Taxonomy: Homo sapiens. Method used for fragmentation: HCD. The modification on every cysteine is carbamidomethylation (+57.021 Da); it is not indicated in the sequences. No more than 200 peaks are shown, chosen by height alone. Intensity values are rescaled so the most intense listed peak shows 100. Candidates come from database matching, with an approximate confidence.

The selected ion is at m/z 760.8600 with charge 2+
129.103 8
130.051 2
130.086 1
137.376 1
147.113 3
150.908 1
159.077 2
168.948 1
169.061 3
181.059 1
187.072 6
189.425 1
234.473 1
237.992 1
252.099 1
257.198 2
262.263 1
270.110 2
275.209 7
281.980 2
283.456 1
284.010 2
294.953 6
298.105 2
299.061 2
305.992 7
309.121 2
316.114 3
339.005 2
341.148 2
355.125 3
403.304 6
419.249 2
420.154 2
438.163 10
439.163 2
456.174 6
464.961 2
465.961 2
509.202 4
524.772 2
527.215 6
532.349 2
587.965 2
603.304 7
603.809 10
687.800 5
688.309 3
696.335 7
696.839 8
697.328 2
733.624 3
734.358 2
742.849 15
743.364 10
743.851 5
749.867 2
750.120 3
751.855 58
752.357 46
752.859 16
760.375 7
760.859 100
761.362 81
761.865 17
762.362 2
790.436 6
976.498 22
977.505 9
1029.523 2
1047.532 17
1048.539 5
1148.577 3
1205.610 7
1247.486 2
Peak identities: y1-H2O 129.103, y1-NH3 130.086, y1 147.113, a2 159.077, b2-H2O 169.061, b2 187.072, y2-H2O 257.198, y2 275.209, b3-H2O 298.105, b3 316.114, b4-H2O 355.125, y3 403.304, b5-H2O 456.174, b6-H2O 527.215, y4 532.349, y11^2+ 603.304, y11^2+ M+1 603.809, b13^2+ 687.800, y13^2+ 696.335, y13^2+ M+1 696.839, prec-H2O^2+ 751.855, prec-H2O^2+ M+1 752.357, prec-H2O^2+ M+2 752.859, prec^2+ 760.859, prec^2+ M+1 761.362, prec^2+ M+2 761.865, prec^2+ M+3 762.362, y6 790.436, y8 976.498, y8 M+1 977.505, y9-H2O 1029.523, y9 1047.532, y9 M+1 1048.539, y10 1148.577, y11 1205.610
Interpretation: EGQ(deam)GTAGEEEEKKK (firm)
Mods: deamidation on Q3
Elemental formula: C61H101N17O28
Precursor mass error: +3.5 ppm
Intensity explained: 80%
Protein: Density-regulated protein (DENR, O43583)
Location: 82-95
Residues the ladder does not order: G7-E8